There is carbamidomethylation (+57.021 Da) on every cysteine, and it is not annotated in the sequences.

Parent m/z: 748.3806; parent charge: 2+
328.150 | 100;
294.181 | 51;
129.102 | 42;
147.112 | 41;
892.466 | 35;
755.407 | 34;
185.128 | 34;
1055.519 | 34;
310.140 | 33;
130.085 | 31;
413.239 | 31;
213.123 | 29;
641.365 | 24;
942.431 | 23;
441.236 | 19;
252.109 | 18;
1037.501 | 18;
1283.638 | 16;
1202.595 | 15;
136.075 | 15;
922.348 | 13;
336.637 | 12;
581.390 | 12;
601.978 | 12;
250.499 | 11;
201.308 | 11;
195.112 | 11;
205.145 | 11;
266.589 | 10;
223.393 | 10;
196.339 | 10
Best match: [Delta:H(2)C(2)]-VSDLYHNSLFFK
Reliability: 85%
Mods: an acetaldehyde adduct on the N-terminus | Theoretical neutral mass: 1494.7507 Da | Bonds covered: 10 of 11 | Protein: Phosphoenolpyruvate carboxylase (Fjoh_2806, A5FG47) | Residues: 728-739 | Neutral mass: 1494.747 Da
Ion assignments: 328.15 -> b3, 294.18 -> y2, 129.10 -> y1-18, 147.11 -> y1, 892.47 -> y7, 755.41 -> y6, 185.13 -> a2, 1055.52 -> b9, 310.14 -> b3-18, 130.09 -> y1-17, 413.24 -> a4, 213.12 -> b2, 641.37 -> y5, 942.43 -> b8, 441.24 -> b4, 252.11 -> int HN, 1037.50 -> b9-18, 1283.64 -> y10, 136.08 -> imm. Y, 195.11 -> b2-18

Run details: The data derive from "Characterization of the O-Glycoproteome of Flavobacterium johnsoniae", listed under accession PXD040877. The sample under study is from Flavobacterium johnsoniae UW101. Recorded for this sample: strain: UW101; extract: SDS-PAGE gel bands, trypsin digest. The proteins had been digested by trypsin. Measured on Orbitrap Fusion Lumos.